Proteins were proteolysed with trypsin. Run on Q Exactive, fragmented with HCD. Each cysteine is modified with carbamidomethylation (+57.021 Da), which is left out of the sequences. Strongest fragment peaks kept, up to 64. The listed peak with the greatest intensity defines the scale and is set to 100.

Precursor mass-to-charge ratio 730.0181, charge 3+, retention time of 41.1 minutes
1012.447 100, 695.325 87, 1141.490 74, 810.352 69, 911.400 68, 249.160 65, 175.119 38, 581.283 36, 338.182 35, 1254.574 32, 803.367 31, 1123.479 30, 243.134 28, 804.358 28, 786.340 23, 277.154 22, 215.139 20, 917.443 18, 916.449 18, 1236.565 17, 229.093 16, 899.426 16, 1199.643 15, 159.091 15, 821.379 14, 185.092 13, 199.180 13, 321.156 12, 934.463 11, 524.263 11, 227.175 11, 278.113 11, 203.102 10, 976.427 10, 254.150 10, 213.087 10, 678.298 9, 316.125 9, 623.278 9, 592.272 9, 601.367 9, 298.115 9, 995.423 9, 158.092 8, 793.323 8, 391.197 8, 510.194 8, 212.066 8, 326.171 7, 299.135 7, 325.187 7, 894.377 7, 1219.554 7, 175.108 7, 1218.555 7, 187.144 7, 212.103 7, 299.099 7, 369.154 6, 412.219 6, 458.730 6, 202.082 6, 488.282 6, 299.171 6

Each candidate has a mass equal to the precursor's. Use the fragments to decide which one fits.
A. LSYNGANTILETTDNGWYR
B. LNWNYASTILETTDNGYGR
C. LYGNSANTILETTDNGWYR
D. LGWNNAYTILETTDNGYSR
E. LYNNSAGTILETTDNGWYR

Result: E, LYNNSAGTILETTDNGWYR. b and y ion matches: 12 for A, 2 for B, 13 for C, 1 for D and 16 for E.

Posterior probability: 0.99
Assignments:
y1-NH3 158.09
imm. W 159.09
int(TT-CO) 175.11
y1 175.12
int(TT-H2O) 185.09
int(TI-CO) 187.14
int(IL-CO) 199.18
int(NS) 202.08
int(TT) 203.10
int(TI) 215.14
int(IL) 227.18
int(NN) 229.09
int(LE) 243.13
a2 249.16
b2 277.15
int(YN) 278.11
int(NNS-H2O) 298.12
int(NNS) 316.13
y2-NH3 321.16
y2 338.18
b3 391.20
y3 524.26
y4 581.28
b5 592.27
y5-NH3 678.30
y5 695.33
y6-NH3 793.32
b8-H2O 803.37
b8-NH3 804.36
y6 810.35
b8 821.38
y7-NH3 894.38
y16(2+) 899.43
y7 911.40
b9-H2O 916.45
b9-NH3 917.44
b9 934.46
y8-NH3 995.42
y8 1012.45
y9-H2O 1123.48
y9 1141.49
y10-H2O 1236.57
y10 1254.57